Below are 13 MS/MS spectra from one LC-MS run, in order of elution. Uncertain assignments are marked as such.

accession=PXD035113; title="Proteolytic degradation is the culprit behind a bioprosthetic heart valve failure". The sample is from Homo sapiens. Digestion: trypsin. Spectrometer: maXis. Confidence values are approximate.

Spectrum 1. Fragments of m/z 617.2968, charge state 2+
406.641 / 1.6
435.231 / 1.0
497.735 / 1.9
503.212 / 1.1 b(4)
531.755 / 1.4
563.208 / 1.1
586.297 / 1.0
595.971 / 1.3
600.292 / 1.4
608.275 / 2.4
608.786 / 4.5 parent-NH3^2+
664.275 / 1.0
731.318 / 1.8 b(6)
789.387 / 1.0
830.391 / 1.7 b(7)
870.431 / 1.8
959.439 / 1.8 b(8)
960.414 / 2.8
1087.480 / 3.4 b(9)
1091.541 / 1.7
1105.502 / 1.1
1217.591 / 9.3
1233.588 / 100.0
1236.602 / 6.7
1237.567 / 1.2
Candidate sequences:
* C[Carbamidomethyl]EGRVEVEQK (confidence 90%)
PTMs: carbamidomethylation on C1 | Chemical formula: C49H84N16O19S | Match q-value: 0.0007

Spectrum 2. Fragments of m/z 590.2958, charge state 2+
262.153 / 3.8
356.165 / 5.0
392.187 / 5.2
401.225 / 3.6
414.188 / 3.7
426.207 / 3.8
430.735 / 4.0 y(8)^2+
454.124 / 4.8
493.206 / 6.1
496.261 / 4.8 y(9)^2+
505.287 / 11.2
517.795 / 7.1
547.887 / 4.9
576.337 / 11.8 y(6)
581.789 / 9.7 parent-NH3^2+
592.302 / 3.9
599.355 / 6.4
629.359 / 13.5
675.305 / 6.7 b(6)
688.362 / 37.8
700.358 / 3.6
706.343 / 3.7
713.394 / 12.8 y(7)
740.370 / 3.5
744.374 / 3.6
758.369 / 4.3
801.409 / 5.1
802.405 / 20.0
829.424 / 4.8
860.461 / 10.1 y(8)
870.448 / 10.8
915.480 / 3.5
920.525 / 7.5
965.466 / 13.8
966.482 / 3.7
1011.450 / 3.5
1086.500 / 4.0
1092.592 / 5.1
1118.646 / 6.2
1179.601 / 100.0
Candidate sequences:
* STMFHATVASK (confidence 99%)
PTMs: none | Chemical formula: C51H82N14O16S | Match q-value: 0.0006

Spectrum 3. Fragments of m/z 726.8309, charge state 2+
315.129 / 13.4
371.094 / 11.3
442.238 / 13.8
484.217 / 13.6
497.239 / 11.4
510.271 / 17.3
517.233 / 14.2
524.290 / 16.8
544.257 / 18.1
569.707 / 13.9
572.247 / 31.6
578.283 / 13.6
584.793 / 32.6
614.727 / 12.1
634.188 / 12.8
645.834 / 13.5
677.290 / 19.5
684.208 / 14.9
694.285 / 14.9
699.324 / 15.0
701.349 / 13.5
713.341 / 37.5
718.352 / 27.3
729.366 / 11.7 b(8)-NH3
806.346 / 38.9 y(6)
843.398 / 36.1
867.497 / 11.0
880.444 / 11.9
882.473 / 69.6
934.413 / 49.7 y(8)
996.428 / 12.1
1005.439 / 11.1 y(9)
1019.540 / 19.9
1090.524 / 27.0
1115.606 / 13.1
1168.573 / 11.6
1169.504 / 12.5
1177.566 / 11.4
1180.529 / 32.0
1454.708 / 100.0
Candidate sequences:
* LGNYAGAVQDC[Carbamidomethyl]ER (confidence 90%)
PTMs: carbamidomethylation on C11 | Chemical formula: C59H93N19O22S | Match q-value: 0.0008

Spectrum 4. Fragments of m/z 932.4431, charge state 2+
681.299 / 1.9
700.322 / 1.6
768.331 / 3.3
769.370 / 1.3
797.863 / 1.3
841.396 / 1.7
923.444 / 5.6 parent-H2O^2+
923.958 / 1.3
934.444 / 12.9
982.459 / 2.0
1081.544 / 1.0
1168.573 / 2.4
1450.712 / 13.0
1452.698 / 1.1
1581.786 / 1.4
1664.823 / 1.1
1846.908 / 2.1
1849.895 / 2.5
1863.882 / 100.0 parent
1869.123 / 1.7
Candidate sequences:
* HTSVQTTSSGSGPFTDVR (confidence 60%)
* none of these (confidence 40%)

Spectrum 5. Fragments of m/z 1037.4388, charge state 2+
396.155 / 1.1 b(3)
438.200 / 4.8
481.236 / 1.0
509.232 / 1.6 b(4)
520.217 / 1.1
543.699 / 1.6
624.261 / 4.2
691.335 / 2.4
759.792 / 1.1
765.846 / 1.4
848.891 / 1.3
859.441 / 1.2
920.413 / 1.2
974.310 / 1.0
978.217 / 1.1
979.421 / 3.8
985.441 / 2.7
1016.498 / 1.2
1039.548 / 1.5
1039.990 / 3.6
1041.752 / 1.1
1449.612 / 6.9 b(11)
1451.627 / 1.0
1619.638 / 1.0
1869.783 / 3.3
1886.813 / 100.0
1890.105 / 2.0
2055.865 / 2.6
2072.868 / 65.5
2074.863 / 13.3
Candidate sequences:
* EEHLYC[Carbamidomethyl]IWC[Carbamidomethyl]GTAYEDK (confidence 60%)
* none of these (confidence 40%)

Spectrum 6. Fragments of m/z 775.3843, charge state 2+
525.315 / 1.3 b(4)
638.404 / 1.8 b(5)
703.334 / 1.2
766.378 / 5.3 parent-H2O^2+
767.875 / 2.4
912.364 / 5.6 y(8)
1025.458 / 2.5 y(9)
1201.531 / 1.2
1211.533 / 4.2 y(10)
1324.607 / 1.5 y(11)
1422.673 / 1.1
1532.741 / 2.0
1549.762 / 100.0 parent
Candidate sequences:
* KPIWLSQMSC[Carbamidomethyl]SGR (confidence 90%)
PTMs: carbamidomethylation on C10 | Chemical formula: C66H108N20O19S2 | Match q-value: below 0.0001

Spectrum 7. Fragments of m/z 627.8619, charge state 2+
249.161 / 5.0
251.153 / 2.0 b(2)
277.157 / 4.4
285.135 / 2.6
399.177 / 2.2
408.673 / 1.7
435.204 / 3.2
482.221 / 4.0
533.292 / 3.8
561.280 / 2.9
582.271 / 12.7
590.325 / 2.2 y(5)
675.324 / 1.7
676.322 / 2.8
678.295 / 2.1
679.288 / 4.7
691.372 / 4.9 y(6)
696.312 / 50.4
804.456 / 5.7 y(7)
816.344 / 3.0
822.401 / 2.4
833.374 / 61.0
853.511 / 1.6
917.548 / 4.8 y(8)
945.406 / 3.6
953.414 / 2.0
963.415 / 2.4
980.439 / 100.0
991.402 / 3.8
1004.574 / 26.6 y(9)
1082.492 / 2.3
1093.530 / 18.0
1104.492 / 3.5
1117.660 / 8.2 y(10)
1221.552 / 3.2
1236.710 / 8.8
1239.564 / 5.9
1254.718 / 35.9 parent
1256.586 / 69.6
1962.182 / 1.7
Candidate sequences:
* HLSLLTTLSNR (confidence 90%)
PTMs: none | Chemical formula: C54H95N17O17 | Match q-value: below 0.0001
Apparently also in the isolation window: YIFHNFMER, charge 2, m/z 628.80; its peaks: 277.157 b(2), 435.204 y(3), 561.280 b(4), 582.271 y(4), 675.324 b(5), 696.312 y(5), 833.374 y(6), 980.439 y(7), 1093.530 y(8)

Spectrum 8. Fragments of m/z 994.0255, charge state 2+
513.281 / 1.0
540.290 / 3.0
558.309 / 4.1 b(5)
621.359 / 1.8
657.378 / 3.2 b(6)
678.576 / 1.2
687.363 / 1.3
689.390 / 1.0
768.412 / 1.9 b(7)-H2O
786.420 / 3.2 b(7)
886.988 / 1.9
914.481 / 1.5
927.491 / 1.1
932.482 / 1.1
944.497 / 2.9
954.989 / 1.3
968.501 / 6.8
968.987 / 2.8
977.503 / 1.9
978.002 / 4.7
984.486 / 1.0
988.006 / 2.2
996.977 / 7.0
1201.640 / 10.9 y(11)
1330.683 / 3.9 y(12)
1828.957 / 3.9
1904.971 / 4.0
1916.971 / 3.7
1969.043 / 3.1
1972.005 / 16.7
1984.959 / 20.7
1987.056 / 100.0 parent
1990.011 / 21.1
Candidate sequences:
* TITLEVEPSDTIENVKAK (confidence 60%)
* none of these (confidence 40%)

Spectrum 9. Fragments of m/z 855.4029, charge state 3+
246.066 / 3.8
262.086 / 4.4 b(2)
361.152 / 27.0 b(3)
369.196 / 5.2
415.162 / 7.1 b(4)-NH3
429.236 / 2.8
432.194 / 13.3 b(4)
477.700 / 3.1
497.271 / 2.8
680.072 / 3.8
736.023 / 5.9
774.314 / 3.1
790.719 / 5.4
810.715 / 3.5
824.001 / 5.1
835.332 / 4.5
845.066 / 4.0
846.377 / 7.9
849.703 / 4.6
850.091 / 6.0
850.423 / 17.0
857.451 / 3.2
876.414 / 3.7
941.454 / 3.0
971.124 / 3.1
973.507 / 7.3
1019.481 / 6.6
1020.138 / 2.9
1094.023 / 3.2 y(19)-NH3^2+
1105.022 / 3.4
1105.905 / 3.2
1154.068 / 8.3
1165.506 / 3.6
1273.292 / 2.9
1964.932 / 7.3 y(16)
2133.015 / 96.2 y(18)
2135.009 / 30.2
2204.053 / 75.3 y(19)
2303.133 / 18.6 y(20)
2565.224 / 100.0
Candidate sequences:
* M[Oxidation]NVAPAC[Carbamidomethyl]LPERDWAESTLMTQK (confidence 60%)
* none of these (confidence 40%)

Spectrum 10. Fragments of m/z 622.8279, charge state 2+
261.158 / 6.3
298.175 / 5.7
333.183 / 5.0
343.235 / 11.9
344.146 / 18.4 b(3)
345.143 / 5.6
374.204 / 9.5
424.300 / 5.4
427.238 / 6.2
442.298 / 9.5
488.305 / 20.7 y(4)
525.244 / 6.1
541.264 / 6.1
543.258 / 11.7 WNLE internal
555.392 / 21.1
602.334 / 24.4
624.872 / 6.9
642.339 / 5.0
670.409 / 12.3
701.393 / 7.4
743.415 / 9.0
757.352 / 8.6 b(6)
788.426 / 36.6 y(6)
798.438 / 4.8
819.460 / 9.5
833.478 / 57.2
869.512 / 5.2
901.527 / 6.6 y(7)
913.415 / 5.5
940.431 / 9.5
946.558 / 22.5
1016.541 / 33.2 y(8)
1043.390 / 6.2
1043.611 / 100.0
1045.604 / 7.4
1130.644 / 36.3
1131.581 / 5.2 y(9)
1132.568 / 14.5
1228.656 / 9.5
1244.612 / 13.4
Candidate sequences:
* IDDIWNLEVK (confidence 99%)
PTMs: none | Chemical formula: C57H89N13O18 | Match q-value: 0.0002

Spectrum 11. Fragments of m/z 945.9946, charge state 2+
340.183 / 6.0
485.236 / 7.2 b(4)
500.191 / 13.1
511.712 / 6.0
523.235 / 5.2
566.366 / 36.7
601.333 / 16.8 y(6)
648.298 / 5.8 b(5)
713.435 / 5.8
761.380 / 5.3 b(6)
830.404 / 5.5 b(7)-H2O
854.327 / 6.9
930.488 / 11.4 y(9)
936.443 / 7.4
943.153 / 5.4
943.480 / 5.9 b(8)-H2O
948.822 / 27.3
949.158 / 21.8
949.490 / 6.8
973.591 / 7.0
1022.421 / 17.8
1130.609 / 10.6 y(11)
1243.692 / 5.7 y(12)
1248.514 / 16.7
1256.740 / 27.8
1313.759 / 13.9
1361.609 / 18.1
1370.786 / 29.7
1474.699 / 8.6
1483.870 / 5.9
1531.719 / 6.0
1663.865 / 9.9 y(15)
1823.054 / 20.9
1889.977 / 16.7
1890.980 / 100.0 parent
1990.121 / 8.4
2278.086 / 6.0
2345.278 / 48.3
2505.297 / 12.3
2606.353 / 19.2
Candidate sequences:
* NIQEYLSILTDPDGKGK (confidence 90%)
PTMs: none | Chemical formula: C83H135N21O29 | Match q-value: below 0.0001

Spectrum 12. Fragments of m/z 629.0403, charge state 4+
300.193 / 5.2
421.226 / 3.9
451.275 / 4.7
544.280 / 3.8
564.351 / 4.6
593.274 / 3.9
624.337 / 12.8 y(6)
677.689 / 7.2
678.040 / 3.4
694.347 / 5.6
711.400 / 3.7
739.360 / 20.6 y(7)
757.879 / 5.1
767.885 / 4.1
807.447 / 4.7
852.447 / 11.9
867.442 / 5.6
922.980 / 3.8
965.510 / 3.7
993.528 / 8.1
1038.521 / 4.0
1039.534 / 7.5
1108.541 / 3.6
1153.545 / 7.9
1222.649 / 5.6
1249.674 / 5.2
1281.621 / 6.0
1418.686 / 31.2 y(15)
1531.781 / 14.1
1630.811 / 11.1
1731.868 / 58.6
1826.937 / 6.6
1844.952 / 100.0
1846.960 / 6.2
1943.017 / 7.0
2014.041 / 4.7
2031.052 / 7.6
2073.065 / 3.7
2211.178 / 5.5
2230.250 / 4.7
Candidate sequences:
* M[Oxidation]AEQHGAPEQAAAGKSHGDLGGSYK (confidence 60%)
* none of these (confidence 40%)

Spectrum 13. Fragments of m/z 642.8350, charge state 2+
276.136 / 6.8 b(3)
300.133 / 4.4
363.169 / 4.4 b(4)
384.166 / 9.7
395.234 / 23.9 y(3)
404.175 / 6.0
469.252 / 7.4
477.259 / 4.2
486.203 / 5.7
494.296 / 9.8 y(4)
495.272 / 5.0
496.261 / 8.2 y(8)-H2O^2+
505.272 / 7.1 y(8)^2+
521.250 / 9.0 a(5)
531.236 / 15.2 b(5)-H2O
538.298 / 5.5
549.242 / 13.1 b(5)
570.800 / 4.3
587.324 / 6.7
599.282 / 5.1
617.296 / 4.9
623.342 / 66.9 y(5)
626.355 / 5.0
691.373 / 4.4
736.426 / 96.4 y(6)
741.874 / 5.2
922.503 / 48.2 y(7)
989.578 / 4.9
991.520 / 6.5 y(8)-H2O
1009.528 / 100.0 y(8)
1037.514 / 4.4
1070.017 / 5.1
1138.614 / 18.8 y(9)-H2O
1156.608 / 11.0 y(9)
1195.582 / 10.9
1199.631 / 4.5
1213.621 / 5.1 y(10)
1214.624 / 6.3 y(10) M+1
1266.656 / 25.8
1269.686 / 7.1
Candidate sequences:
* AGFSWIEVTFK (confidence 99%)
PTMs: none | Chemical formula: C63H89N13O16 | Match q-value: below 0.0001